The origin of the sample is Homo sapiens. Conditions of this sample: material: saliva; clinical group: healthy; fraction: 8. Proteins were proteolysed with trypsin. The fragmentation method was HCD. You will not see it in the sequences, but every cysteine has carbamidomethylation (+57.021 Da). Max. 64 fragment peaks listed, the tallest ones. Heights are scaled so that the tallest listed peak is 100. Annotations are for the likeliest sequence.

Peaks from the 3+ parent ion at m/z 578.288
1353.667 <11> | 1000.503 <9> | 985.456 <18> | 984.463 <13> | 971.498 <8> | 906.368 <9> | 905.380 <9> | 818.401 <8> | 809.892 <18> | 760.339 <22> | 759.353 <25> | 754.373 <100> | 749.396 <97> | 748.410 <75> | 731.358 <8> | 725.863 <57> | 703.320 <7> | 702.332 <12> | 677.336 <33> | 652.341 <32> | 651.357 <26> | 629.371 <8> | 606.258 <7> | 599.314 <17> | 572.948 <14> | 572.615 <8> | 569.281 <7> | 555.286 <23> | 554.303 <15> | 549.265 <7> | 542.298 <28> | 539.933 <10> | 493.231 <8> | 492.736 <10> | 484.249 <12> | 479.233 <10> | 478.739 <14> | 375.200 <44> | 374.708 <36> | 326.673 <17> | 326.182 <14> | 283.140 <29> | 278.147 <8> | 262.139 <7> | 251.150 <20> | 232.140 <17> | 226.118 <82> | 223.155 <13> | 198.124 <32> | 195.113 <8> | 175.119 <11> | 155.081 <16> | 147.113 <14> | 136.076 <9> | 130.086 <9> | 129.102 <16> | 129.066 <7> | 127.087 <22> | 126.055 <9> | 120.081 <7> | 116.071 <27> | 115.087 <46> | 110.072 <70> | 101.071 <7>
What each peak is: 175.119 y(1) | 232.140 y(2) | 555.286 y(5) | 278.147 y(5)(2+) | 652.341 y(6) | 326.673 y(6)(2+) | 749.396 y(7) | 375.200 y(7)(2+) | 1000.503 y(10) | 1353.667 y(13) | 677.336 y(13)(2+) | 725.863 y(14)(2+) | 754.373 y(15)(2+) | 818.401 y(16)(2+) | 226.118 b(2) | 283.140 b(3) | 984.463 b(10) | 492.736 b(10)(2+) | 809.892 y(16)-NH3(2+) | 198.124 a(2) | 572.615 precursor-NH3(3+) | 127.087 int GP-CO | 155.081 int GP | 195.113 int PP | 101.071 imm(Q) | 110.072 imm(H) | 572.948 precursor-NH3(3+) 13C
First choice: PQGPPQQGGHPPPPQ[+0.9840]GR (confidence 0.95)
Mods: deamidation on Q15; Elemental formula: C75H113N25O23; Calculated monoisotopic mass: 1731.8441 Da; Precursor neutral mass: 1731.842 Da